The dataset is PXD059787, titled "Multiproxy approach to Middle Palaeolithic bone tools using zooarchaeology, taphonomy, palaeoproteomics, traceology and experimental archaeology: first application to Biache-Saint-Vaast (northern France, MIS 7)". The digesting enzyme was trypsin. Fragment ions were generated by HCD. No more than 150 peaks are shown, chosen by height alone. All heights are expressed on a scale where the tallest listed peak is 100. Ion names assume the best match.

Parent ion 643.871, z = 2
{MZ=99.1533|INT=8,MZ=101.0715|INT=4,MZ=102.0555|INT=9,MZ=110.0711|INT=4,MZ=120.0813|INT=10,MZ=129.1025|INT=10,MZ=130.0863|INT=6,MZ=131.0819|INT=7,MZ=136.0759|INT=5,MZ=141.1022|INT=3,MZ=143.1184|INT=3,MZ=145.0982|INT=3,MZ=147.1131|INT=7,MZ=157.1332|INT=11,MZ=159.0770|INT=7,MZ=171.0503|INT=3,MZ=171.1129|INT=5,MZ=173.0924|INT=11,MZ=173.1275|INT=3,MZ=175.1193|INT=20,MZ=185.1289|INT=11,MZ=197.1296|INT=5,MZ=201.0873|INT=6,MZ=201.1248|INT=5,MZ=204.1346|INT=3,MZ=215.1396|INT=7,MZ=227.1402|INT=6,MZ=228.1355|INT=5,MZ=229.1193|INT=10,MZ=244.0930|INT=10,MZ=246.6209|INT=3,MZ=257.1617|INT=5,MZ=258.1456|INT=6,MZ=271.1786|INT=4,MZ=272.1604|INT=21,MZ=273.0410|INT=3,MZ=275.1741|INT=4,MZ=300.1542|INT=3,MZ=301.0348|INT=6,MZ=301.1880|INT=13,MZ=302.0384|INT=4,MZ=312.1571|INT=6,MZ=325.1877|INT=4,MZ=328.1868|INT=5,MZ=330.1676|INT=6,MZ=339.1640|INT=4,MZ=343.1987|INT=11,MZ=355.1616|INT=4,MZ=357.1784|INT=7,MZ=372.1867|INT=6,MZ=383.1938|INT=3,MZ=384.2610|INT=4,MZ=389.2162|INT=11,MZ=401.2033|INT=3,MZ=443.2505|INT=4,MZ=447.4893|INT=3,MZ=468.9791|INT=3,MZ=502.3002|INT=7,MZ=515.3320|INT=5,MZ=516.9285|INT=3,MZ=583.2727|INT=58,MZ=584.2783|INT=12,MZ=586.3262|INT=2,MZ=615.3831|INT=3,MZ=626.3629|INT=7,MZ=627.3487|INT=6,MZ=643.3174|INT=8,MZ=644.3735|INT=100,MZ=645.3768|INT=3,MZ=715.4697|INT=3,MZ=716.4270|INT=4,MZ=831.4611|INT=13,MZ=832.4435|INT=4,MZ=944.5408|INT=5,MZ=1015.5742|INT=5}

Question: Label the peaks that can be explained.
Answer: 147.1131 is y1 | 275.1741 is y2 | 389.2162 is y3 | 502.3002 is y4 | 615.3831 is y5 | 716.4270 is y6 | 831.4611 is y7 | 944.5408 is y8 | 1015.5742 is y9 | 159.0770 is b2 | 272.1604 is b3 | 343.1987 is b4 | 129.1025 is y1-H2O | 130.0863 is y1-NH3 | 257.1617 is y2-H2O | 258.1456 is y2-NH3 | 372.1867 is y3-NH3 | 325.1877 is b4-H2O | 131.0819 is a2 | 300.1542 is internal-AID | 312.1571 is internal-IDT-H2O | 330.1676 is internal-IDT | 401.2033 is internal-AIDT | 443.2505 is internal-IDTI | 101.0715 is immonium Q

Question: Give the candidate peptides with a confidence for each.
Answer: SAIAIDTIINQK
Estimated confidence: confident

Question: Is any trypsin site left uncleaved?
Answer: None present.